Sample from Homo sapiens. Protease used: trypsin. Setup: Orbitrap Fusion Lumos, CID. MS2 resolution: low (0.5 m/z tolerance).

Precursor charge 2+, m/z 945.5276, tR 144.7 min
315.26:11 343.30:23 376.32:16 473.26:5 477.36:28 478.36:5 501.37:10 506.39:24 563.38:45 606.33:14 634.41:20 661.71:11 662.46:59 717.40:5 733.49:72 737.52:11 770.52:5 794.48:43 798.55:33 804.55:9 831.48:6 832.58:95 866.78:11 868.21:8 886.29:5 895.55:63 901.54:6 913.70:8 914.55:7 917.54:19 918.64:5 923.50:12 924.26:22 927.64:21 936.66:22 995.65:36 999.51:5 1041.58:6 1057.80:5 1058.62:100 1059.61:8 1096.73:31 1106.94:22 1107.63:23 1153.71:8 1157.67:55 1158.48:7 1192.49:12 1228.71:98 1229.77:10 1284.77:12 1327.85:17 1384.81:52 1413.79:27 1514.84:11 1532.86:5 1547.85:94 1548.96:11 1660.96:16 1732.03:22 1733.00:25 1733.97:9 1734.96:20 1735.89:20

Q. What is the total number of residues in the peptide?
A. The peptide is 13 residues long.

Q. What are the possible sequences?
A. (+229.16)-IYGVAVYTGMETK(+229.16) (confidence 99%)

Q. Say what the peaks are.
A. a1 315.26, b1 343.30, y1 376.32, y2 477.36, b2 506.39, b3 563.38, y3 606.33, a4 634.41, b4 662.46, b5 733.49, y4 737.52, y5 794.48, a6 804.55, b6 832.58, y6 895.55, precursor-H2O²⁺ 936.66, b7 995.65, y7-NH3 1041.58, y7 1058.62, y7+i 1059.61, b8 1096.73, b9 1153.71, y8 1157.67, y8+i 1158.48, y9 1228.71, y9+i 1229.77, b10 1284.77, y10 1327.85, y11 1384.81, b11 1413.79, b12 1514.84, y12 1547.85, y12+i 1548.96

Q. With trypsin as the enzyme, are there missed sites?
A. It has none.